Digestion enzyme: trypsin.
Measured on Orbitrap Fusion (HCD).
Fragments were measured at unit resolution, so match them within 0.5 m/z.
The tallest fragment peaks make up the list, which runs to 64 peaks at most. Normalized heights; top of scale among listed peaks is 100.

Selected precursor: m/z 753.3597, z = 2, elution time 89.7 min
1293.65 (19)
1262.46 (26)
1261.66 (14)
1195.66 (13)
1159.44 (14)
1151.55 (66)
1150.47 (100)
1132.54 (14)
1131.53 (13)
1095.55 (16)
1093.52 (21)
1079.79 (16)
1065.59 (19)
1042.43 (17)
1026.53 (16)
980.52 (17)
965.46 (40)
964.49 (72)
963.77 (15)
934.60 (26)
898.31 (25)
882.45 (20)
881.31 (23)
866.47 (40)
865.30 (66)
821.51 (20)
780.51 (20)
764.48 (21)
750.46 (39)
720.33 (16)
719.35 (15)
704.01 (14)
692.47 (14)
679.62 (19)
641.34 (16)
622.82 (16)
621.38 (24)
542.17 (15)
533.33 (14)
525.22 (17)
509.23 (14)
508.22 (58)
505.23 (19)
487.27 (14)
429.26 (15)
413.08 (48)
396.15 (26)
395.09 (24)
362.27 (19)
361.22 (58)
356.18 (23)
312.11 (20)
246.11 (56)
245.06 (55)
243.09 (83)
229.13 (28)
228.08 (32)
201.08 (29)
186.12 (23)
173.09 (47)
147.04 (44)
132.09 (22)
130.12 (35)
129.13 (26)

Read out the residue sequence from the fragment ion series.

With m/z 753.3597 and charge 2+, the precursor has a neutral mass of 1504.705 Da.

y ladder from the C-terminus, baseline water + proton = 19.018:
y1 147.04: +128.02 = K/Q
y2 246.11: +99.07 = V
y3 361.22: +115.11 = D
y4 508.22: +147.00 = F
y5 621.38: +113.16 = L/I
y6 750.46: +129.08 = E
y7 865.30: +114.84 = D
y8 964.49: +99.19 = V
y9 1093.52: +129.03 = E
y10 1150.47: +56.95 = G
Delta (MH+ - last y): 355.24 = a gap (residues unknown)

b-ion series, N-terminus onward, starting at 1.007 (a proton):
b2 228.08: +227.07 = a gap that may be A + R, or K/Q + V, or L/I + N (this step gives no order)
b3 356.18: +128.10 = K/Q
b4 413.08: +56.90 = G
b5 542.17: +129.09 = E
b6 641.34: +99.17 = V

Putting the steps together: (227.07 Da)(K/Q)GEVDELFDV(K/Q). This is not a full sequence. I and L are not distinguished.

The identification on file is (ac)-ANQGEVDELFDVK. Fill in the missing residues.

- (ac)-AN: calculated 227.091, observed 227.07
Its calculated mass is 1504.705 Da, and the precursor gives 1504.705.

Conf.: confident
Fragment assignments: y1 147.04, y2 246.11, y3 361.22, y4 508.22, y5 621.38, y6 750.46, y7 865.30, y8 964.49, y9 1093.52, y10 1150.47, b2 228.08, b3 356.18, b4 413.08, b5 542.17, b6 641.34, y1-H2O 129.13, y10-H2O 1132.54, b4-H2O 395.09, b4-NH3 396.15, b5-NH3 525.22, y3 isotope 362.27, y4 isotope 509.23, y7 isotope 866.47, y8 isotope 965.46, y10 isotope 1151.55